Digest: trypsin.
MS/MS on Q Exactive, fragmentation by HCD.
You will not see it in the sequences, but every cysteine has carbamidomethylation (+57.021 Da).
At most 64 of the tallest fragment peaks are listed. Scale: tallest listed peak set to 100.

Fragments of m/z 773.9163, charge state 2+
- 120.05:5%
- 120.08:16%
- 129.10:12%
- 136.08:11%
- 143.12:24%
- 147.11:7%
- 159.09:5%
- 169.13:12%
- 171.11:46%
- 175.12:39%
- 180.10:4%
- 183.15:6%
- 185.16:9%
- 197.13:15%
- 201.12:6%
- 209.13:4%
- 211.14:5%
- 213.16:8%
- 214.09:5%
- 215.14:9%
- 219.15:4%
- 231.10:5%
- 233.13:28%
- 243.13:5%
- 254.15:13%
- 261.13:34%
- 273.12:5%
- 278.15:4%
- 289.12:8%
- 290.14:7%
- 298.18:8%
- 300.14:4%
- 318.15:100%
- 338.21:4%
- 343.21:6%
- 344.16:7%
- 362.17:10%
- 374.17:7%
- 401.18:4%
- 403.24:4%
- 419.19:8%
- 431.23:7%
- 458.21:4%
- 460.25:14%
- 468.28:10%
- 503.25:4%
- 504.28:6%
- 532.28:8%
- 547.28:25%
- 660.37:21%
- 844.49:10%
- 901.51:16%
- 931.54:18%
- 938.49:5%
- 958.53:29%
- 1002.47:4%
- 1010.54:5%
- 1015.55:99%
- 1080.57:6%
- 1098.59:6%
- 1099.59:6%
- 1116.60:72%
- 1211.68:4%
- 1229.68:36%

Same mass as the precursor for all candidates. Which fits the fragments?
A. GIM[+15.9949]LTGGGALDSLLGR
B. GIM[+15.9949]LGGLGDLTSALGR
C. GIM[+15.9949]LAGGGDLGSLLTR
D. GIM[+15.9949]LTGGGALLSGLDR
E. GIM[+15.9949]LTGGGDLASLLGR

It is D, GIM[+15.9949]LTGGGALLSGLDR. Matching b and y ions: 12 for A, 6 for B, 7 for C, 15 for D and 11 for E.

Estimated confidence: high
Identified fragments:
a2: 143.12
b2: 171.11
y1: 175.12
internal LT-H2O: 197.13
internal LS: 201.12
internal LT: 215.14
internal IM[+15.9949]-CO: 233.13
b3-CH4SO: 254.15
internal IM[+15.9949]: 261.13
y2-NH3: 273.12
y2: 290.14
b3-H2O: 300.14
b3: 318.15
internal M[+15.9949]LT-H2O: 344.16
internal M[+15.9949]LT: 362.17
a4: 403.24
internal M[+15.9949]LTG: 419.19
b4: 431.23
y4: 460.25
b5-CH4SO: 468.28
a5: 504.28
b5: 532.28
y5: 547.28
y6: 660.37
y8: 844.49
y9: 901.51
y10: 958.53
y11: 1015.55
y12-H2O: 1098.59
y12-H2O 13C: 1099.59
y12: 1116.60
y13-H2O: 1211.68
y13: 1229.68